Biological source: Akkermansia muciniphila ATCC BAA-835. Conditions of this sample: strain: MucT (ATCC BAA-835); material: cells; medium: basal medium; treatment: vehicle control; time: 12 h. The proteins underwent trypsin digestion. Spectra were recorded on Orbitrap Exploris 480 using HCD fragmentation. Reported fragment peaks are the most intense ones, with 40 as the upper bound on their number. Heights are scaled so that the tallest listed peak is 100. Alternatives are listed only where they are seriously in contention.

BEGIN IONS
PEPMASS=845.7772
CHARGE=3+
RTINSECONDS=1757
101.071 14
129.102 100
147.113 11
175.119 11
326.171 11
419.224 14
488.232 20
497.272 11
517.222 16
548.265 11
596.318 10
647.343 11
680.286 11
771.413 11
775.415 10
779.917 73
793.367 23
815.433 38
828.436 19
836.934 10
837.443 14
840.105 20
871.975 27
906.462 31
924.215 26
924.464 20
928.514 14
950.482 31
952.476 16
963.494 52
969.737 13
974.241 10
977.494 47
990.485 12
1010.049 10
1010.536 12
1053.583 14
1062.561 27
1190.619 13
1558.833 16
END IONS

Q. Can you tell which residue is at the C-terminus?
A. It is lysine (K).

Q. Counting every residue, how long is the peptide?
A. It contains 24 residues.

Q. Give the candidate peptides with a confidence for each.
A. DGEKSYILAPTGLQVGMKVESGQK (confident, 99%)

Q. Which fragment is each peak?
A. imm(Q) = 101.071 | y1-H2O = 129.102 | y1 = 147.113 | y4 = 419.224 | internal PTGLQ = 497.272 | b5 = 517.222 | y5 = 548.265 | y6 = 647.343 | b6 = 680.286 | y15-NH3^2 = 771.413 | y15^2 = 779.917 | b7 = 793.367 | b16^2 = 815.433 | prec-NH3^3 = 840.105 | y17^2 = 871.975 | b8 = 906.462 | y18^2 = 928.514 | y9 = 963.494 | b9 = 977.494 | y19^2 = 1010.049 | y20^2 = 1053.583 | y10 = 1062.561 | y11 = 1190.619 | y15 = 1558.833

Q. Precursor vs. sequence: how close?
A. Theoretical m/z = 845.7756, thus error = +1.9 ppm.